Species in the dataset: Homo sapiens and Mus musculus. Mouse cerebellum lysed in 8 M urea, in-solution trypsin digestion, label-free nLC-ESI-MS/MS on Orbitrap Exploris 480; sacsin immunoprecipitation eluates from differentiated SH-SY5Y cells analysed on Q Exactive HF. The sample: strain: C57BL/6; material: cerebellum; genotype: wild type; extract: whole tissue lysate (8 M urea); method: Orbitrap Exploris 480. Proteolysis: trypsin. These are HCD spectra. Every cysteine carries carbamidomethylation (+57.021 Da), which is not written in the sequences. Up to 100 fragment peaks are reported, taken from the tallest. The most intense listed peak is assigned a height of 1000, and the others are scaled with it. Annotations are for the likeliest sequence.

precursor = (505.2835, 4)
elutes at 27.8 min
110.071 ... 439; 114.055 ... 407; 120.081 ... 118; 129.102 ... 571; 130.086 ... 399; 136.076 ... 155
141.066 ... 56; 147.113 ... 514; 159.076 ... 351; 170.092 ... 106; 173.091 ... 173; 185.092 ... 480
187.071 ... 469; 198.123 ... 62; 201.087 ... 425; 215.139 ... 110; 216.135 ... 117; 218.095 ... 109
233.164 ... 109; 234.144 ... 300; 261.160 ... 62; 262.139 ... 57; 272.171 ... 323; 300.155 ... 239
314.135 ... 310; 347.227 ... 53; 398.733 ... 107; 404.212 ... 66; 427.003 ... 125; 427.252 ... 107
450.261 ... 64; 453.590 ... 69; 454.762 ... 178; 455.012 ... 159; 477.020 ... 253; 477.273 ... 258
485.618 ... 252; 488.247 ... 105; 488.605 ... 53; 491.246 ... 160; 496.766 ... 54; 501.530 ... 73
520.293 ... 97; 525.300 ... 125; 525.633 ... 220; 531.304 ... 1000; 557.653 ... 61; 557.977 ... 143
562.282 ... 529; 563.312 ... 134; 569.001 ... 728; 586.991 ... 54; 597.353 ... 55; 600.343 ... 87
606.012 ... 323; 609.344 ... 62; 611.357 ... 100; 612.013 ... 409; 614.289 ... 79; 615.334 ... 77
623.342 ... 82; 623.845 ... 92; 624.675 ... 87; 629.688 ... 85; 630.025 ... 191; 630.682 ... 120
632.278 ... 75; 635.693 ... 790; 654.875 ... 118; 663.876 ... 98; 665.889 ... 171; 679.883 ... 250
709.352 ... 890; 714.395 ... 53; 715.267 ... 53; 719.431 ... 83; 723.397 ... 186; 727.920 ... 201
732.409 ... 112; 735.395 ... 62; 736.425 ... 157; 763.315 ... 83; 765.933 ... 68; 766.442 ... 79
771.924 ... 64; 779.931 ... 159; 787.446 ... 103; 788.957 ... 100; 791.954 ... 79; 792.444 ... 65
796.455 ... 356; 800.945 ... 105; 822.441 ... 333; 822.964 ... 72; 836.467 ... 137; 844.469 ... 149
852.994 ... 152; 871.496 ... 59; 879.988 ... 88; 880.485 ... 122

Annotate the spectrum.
{"110.071": "immonium H", "114.055": "b1", "129.102": "y1-H2O", "130.086": "y1-NH3", "147.113": "y1", "185.092": "b2", "216.135": "y2-H2O", "234.144": "y2", "314.135": "b3", "347.227": "y3", "404.212": "b7^2+", "427.003": "y15^4+", "427.252": "y15^4+ isotope", "477.020": "y17^4+", "477.273": "y17^4+ isotope", "485.618": "y13^3+", "531.304": "y14^3+", "569.001": "y15^3+", "597.353": "y11-H2O^2+", "612.013": "y16^3+", "624.675": "b17^3+", "635.693": "y17^3+", "727.920": "y13^2+", "787.446": "y14-H2O^2+", "796.455": "y14^2+", "852.994": "y15^2+"}

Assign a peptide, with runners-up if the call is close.
[Acetyl]-AAEIHSRPQSSRPVLLSK, very high, 99%